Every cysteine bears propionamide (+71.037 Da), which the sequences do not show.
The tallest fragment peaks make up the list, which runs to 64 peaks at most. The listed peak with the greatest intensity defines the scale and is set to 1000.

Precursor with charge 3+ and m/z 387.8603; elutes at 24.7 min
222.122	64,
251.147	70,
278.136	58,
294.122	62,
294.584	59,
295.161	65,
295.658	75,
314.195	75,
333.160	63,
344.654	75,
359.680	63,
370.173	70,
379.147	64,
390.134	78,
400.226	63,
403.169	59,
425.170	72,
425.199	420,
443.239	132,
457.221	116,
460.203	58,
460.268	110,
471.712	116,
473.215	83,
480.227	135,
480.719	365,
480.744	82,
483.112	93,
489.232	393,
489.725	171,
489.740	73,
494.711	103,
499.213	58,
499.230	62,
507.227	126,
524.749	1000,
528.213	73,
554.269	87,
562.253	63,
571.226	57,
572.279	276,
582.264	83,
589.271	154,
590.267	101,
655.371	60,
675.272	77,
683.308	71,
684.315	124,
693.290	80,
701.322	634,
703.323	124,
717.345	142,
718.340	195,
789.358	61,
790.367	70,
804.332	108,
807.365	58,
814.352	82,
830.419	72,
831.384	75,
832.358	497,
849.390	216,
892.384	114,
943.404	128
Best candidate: LAQMEEERR
Match confidence: secure
Modifications: none
Monoisotopic mass: 1160.5608 Da
Mass error: -1.5 ppm
Intensity explained: 56%
Backbone bonds with an ion: 6 of 8
Taxon: Homo sapiens
Observed mass: 1160.559 Da
Specificity: one end was not made by the enzyme
Residues whose order the peaks leave open: E7-R9
Peak identities:
y8++: 524.749
y5-NH3: 701.322
y6-NH3: 832.358
y6++: 425.199
y7++: 489.232
y7-NH3++: 480.719
y4-NH3: 572.279
y6: 849.390
y5: 718.340
y7-H2O++: 480.227
y3-NH3: 443.239
b6-H2O: 684.315
y3: 460.268
int(MEE): 390.134
y6-H2O: 831.384
y2-NH3: 314.195
y4++: 295.161
y3-NH3++: 222.122
y5++: 359.680

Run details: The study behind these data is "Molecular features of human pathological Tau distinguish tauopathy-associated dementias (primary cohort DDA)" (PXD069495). The sample material stems from Homo sapiens. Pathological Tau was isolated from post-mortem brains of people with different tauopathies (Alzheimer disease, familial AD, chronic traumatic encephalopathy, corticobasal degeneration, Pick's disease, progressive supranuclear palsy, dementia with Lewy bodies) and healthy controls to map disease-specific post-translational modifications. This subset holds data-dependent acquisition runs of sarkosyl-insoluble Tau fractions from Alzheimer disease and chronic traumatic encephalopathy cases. Protein cleavage by trypsin. Mass spectrometer used: timsTOF Pro.